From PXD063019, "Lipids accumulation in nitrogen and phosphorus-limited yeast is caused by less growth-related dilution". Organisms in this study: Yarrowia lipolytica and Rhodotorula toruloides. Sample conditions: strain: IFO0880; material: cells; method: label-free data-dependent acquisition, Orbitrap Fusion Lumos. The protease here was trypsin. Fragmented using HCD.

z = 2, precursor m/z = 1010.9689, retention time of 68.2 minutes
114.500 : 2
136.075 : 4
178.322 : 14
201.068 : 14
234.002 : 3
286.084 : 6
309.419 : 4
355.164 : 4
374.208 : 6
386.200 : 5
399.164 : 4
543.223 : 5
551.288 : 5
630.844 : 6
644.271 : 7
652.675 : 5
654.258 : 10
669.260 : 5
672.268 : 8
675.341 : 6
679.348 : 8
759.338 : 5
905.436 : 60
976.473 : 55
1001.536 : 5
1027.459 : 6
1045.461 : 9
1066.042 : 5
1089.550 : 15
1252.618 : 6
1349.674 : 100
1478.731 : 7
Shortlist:
- GLC[Nethylmaleimide]GSEPYIAPEQFEQK | 99%
Precursor mass error: -0.8 ppm
Backbone bonds with an ion: 9 of 16
Stretches of unproven order: G1-C3, G4-S5, P11-E12, F14-K17
Labelled peaks: {"immonium Y": 136.075, "C[Nethylmaleimide]G internal": 286.084, "PEQ internal": 355.164, "PYI internal": 374.208, "y3-H2O": 386.200, "b3": 399.164, "b5": 543.223, "y4": 551.288, "a6": 644.271, "b6-H2O": 654.258, "b6": 672.268, "y11²⁺": 675.341, "y5": 679.348, "y7": 905.436, "y8": 976.473, "b9-H2O": 1027.459, "b9": 1045.461, "y9": 1089.550, "y10": 1252.618, "y11": 1349.674, "y12": 1478.731}